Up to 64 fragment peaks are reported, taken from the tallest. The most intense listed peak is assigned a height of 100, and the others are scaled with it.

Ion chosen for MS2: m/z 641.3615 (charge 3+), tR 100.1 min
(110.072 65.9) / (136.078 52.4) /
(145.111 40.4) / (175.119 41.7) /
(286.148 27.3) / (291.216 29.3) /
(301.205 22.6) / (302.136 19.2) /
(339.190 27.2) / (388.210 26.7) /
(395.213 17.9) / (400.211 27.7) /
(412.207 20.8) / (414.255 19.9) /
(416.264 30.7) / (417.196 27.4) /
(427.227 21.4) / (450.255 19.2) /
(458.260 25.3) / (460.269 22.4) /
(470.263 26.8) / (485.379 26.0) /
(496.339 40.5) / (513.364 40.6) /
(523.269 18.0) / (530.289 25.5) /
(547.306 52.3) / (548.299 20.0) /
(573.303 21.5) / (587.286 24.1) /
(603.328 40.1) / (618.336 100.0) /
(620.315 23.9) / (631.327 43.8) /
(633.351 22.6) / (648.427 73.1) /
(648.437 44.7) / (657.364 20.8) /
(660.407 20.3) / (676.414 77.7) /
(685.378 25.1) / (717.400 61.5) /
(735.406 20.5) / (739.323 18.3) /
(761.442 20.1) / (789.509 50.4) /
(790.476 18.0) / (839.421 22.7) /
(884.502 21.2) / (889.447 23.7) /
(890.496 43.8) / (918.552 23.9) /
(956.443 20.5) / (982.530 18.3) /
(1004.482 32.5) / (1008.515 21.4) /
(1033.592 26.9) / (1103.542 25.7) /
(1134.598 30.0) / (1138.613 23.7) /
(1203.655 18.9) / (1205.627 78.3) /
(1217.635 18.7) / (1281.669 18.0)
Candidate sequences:
#1 [+144.1021]-RVLYLEDGDVAMLQR (probable, 90%)
Molecular formula: C81[13C]3H140N23[15N]O25S
Calculated monoisotopic mass: 1921.0213 Da
Mass error: +21.5 ppm
Explained intensity: 44%
Cleavages seen: 11 of 14
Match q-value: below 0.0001
From protein: Glutamine--fructose-6-phosphate aminotransferase [isomerizing] (glmS, B7JB81)
Taxon: Acidithiobacillus ferrooxidans
Measured neutral mass: 1921.063 Da
Fragment annotation:
(110.072 65.9) [unknown] / (136.078 52.4) [imm. Y] /
(145.111 40.4) [unknown] / (175.119 41.7) [y1] /
(286.148 27.3) [y2-NH3] / (291.216 29.3) [unknown] /
(301.205 22.6) [b1] / (302.136 19.2) [unknown] /
(339.190 27.2) [unknown] / (388.210 26.7) [unknown] /
(395.213 17.9) [unknown] / (400.211 27.7) [unknown] /
(412.207 20.8) [unknown] / (414.255 19.9) [unknown] /
(416.264 30.7) [y3] / (417.196 27.4) [unknown] /
(427.227 21.4) [unknown] / (450.255 19.2) [unknown] /
(458.260 25.3) [unknown] / (460.269 22.4) [unknown] /
(470.263 26.8) [unknown] / (485.379 26.0) [unknown] /
(496.339 40.5) [b3-NH3] / (513.364 40.6) [b3] /
(523.269 18.0) [unknown] / (530.289 25.5) [unknown] /
(547.306 52.3) [y4] / (548.299 20.0) [unknown] /
(573.303 21.5) [unknown] / (587.286 24.1) [unknown] /
(603.328 40.1) [b9^2+] / (618.336 100.0) [y5] /
(620.315 23.9) [unknown] / (631.327 43.8) [unknown] /
(633.351 22.6) [unknown] / (648.427 73.1) [a4] /
(648.437 44.7) [unknown] / (657.364 20.8) [unknown] /
(660.407 20.3) [unknown] / (676.414 77.7) [b4] /
(685.378 25.1) [unknown] / (717.400 61.5) [y6] /
(735.406 20.5) [unknown] / (739.323 18.3) [unknown] /
(761.442 20.1) [unknown] / (789.509 50.4) [b5] /
(790.476 18.0) [unknown] / (839.421 22.7) [unknown] /
(884.502 21.2) [unknown] / (889.447 23.7) [y8] /
(890.496 43.8) [unknown] / (918.552 23.9) [b6] /
(956.443 20.5) [unknown] / (982.530 18.3) [unknown] /
(1004.482 32.5) [y9] / (1008.515 21.4) [unknown] /
(1033.592 26.9) [b7] / (1103.542 25.7) [unknown] /
(1134.598 30.0) [unknown] / (1138.613 23.7) [unknown] /
(1203.655 18.9) [unknown] / (1205.627 78.3) [b9] /
(1217.635 18.7) [unknown] / (1281.669 18.0) [unknown]

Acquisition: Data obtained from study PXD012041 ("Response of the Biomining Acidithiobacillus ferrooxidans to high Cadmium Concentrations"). Derived from Acidithiobacillus ferrooxidans ATCC 53993. Conditions of this sample: strain: ATCC 53993; material: cells; itraq mix: control (114), adapted to 100 mM CdSO4 (115), 60 min shock in 75 mM CdSO4 (116). Proteins were cut into peptides with trypsin. Acquisition was done on TripleTOF 5600.